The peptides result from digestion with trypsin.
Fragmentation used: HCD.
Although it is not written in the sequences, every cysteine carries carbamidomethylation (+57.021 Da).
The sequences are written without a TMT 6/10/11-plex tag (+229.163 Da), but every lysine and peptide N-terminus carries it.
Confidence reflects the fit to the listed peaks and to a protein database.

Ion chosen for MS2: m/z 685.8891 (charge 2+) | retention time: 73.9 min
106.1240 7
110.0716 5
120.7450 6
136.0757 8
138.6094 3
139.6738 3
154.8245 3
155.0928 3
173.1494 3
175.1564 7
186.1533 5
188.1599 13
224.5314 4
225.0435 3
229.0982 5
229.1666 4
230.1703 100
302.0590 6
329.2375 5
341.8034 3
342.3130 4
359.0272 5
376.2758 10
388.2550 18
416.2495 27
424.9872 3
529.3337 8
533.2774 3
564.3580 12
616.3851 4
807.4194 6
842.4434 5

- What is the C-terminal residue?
  The residue is lysine (K).

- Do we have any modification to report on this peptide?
  No reportable modification.

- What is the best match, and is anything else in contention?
  WIYDTSK
Confidence in the match: 85%

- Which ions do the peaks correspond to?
  imm. Y (136.08) | cleaved tag (230.17) | y1 (376.28) | a1 (388.26) | b1 (416.25) | b2 (529.33) | y3 (564.36) | b4 (807.42) | y5 (842.44)

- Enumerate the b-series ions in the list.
  b1, b2 and b4.